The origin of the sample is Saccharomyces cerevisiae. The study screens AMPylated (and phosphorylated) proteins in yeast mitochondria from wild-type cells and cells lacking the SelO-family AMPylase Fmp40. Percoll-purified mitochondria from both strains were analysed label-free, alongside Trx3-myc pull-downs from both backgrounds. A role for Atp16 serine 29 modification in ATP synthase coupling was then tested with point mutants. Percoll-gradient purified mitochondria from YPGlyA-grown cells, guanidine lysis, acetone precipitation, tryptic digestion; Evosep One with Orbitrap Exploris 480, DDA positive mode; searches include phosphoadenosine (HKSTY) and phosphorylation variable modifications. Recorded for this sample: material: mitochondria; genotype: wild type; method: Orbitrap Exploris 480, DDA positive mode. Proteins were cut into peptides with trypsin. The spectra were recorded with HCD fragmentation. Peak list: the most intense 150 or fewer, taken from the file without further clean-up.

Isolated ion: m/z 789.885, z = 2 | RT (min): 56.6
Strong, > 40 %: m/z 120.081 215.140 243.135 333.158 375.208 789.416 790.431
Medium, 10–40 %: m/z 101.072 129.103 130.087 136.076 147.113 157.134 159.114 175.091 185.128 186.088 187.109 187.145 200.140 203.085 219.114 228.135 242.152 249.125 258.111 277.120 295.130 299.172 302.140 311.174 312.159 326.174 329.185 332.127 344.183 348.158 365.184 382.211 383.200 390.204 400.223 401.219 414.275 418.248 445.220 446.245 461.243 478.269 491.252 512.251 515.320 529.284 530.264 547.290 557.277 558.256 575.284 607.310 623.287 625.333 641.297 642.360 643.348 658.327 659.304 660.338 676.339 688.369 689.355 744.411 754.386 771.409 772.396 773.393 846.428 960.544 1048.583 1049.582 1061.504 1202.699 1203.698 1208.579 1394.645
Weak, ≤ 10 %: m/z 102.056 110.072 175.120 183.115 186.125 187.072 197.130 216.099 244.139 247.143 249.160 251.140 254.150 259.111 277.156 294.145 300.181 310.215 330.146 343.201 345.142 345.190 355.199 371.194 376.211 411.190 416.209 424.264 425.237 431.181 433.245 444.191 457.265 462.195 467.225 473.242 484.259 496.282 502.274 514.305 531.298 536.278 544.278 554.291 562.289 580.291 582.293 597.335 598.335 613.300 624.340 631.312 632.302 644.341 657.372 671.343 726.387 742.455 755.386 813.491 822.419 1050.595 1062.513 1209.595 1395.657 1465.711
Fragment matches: 102.06: imm E, 120.08: imm F, 129.10: y1-H2O, 130.09: y1-NH3, 147.11: y1, 157.13: a2, 185.13: b2, 242.15: b3, 343.20: a4, 371.19: b4, 375.21: y3, 376.21: y3 isotope, 531.30: y5, 660.34: y6, 846.43: y7, 1061.50: y9, 1062.51: y9 isotope, 1208.58: y10, 1394.65: y12, 1395.66: y12 isotope
Peptide: IAGEFTNWEGVPMK
Probability: 99%
Calculated monoisotopic mass: 1577.7548 Da
Cleavages seen: 9 of 13
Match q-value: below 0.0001
Protein's organism: Saccharomyces cerevisiae
Measured neutral mass: 1577.755 Da